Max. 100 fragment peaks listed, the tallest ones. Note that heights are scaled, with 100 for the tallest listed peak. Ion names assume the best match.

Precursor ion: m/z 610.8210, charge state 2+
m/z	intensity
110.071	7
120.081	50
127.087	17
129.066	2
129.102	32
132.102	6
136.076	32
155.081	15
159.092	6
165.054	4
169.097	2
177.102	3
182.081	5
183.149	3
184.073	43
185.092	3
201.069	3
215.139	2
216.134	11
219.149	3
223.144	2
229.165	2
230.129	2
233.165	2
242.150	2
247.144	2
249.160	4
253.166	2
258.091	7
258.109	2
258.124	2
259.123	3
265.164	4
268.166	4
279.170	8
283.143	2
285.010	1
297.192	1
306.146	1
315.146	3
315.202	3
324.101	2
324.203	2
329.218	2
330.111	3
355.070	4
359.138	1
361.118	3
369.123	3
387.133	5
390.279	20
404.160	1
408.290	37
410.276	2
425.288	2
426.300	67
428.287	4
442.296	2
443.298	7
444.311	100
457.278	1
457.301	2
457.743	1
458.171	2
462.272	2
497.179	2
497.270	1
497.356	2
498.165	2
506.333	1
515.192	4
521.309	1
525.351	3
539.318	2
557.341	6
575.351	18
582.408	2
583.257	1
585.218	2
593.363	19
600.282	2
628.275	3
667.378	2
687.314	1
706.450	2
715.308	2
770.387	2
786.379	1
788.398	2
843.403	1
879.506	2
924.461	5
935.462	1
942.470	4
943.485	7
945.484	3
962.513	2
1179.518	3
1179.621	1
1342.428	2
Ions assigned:
ion	m/z
imm F	120.081
y5	593.363
y5-18	575.351
a2	127.087
b2	155.081
y2	279.170
b3	258.091
y1	132.102
b9-18	924.461
b4	387.133
b9	942.470
b5	515.192
int ISKV	428.287
int PCE	330.111
int CEQ	361.118
b4-18	369.123
int SKV	315.202
b6	628.275
int PCEQ	458.171
a6	600.282
int SKVF	462.272
b7	715.308
int ISK	329.218
b5-17	498.165
b5-18	497.179
y6	706.450
int QISK	457.278
y4	506.333
int SKV-18	297.192
b8	843.403
a7	687.314
a4	359.138
Putative peptide: GPCEQISKVFL
How sure: 99%
Modified residues: none
Calculated mass: 1219.6271 Da
Mass error: +0.3 ppm
Bonds covered: 9 of 10
Precursor neutral mass: 1219.627 Da
Order not fixed by the main ion series: G1-P2

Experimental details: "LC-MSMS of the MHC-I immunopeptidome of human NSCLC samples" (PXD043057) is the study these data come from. The sample comes from Homo sapiens. Prep note: protease digestion skipped. The instrument was orbitrap.